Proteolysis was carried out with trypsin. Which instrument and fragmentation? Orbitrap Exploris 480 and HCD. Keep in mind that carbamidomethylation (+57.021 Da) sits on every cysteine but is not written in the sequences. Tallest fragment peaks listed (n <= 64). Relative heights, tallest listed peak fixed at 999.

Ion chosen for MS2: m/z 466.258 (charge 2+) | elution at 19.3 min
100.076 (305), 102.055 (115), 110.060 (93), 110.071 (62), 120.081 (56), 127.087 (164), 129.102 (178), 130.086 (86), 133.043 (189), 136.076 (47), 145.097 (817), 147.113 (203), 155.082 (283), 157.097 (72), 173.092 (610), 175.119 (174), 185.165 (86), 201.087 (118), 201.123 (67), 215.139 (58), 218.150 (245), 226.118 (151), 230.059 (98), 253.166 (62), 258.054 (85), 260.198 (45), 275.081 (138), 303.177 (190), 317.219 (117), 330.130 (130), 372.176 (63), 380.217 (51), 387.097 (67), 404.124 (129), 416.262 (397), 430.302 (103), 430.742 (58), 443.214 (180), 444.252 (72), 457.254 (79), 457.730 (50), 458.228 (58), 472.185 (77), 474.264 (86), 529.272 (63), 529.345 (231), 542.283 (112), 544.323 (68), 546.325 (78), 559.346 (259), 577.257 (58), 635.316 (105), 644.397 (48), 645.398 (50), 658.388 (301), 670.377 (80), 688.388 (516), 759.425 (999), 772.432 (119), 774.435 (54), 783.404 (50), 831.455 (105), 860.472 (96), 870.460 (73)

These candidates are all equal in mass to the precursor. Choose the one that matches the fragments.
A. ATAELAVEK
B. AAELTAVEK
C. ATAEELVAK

Candidate C. Compare the matched b and y ions: 8 for A, 3 for B and 11 for C.

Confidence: secure
Annotated peaks:
102.055  E immonium
129.102  y1-H2O+
130.086  y1-NH3+
145.097  a2+
147.113  y1+
155.082  b2-H2O+
173.092  b2+
201.087  internal-AE
201.123  y2-NH3+
218.150  y2+
226.118  b3-H2O+
317.219  y3+
330.130  internal-AEE
372.176  internal-EEL
380.217  y7++
430.302  y4+
430.742  y8++
443.214  internal-AEEL
457.254  prec-H2O++
559.346  y5+
670.377  y6-H2O+
688.388  y6+
759.425  y7+
860.472  y8+